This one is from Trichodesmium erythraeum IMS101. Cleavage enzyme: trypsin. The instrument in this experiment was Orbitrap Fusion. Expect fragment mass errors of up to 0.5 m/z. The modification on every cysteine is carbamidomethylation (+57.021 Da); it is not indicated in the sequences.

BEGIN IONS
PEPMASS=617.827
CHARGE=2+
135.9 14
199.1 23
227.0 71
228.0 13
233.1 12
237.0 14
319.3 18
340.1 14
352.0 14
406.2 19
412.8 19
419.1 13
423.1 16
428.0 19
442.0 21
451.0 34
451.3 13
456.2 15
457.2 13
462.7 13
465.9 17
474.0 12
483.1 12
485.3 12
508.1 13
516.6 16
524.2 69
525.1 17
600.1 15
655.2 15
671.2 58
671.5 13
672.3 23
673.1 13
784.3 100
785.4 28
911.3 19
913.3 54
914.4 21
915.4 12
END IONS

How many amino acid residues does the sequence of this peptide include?
A total of 10 residues.

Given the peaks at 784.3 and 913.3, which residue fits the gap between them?
A residue mass of 129.0, that of glutamate (E), matches the observed gap of 129.0.

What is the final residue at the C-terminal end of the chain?
Arginine (R).

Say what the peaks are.
  423.1 y3 +TFR
  524.2 y4 +T
  671.2 y5 +F
  784.3 y6 +L
  913.3 y7 +E
  451.0 b4
  525.1 y4 isotope
  785.4 y6 isotope
  914.4 y7 isotope

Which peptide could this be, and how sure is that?
[Gln->pyro-Glu]-QLPELFTTFR
Match confidence: 0.99

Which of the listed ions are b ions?
b4.

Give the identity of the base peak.
That peak, m/z 784.3, is y6: the last 6 residues (LFTTFR), charge 1+.

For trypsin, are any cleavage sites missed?
There are none.

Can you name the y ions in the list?
y3, y4, y5, y6 and y7.